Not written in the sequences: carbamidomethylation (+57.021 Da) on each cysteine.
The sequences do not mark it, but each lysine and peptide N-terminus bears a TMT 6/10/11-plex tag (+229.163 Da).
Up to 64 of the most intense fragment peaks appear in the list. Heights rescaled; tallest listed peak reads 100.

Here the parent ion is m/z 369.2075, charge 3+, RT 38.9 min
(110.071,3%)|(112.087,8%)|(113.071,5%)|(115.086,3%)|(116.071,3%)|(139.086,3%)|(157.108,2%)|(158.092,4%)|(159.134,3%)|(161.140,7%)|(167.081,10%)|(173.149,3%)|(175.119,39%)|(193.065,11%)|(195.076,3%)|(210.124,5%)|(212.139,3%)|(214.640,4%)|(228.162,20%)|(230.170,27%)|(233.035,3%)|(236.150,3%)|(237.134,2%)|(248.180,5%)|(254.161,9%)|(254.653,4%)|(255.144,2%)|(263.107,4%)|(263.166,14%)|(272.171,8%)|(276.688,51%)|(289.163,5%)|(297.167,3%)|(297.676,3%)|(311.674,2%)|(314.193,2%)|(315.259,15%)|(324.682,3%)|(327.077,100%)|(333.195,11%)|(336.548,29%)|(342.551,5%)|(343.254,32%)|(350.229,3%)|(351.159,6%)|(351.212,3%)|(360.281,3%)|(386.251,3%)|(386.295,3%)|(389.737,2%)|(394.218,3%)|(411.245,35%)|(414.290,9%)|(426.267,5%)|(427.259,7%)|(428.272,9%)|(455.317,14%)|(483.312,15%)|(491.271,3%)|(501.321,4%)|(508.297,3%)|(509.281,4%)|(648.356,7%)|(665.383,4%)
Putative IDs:
1. LAS[Phospho]PPRR	firm, 99%
Formula: C42[13C]4H82N14[15N]O14P
Mass error: -0.1 ppm
Neutral mass: 1104.601 Da
Residues whose order the peaks leave open: P5-R6
What each peak is: y1 at 175.119, y3-NH3 at 411.245, b1 at 343.254, precursor-H3PO4+++ at 336.548, tag ion at 230.170, a1 at 315.259, b3-H3PO4 at 483.312, y4++ at 263.166, y6-H3PO4++ at 333.195, b2 at 414.290, y3 at 428.272, Imm-R-NH3 at 112.087, y1-NH3 at 158.092, y6-H3PO4 at 665.383, y4-NH3++ at 254.653, y3++ at 214.640, y4-NH3 at 508.297, a2 at 386.295, int. PPR at 351.212, y5-H3PO4++ at 297.676, y1-H2O at 157.108, y2-NH3 at 314.193

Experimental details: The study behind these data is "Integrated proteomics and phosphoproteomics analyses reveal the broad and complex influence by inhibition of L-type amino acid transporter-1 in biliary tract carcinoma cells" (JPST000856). Sampled organism(s): Homo sapiens. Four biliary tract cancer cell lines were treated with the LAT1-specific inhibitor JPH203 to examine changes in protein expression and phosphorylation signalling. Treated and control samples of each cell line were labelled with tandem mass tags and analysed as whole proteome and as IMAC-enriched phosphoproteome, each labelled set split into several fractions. Experimental condition: strain: HuCCT1; material: biliary tract cancer cells; extract: IMAC phosphopeptide enrichment. Enzyme: trypsin. The measurements were made on Q Exactive.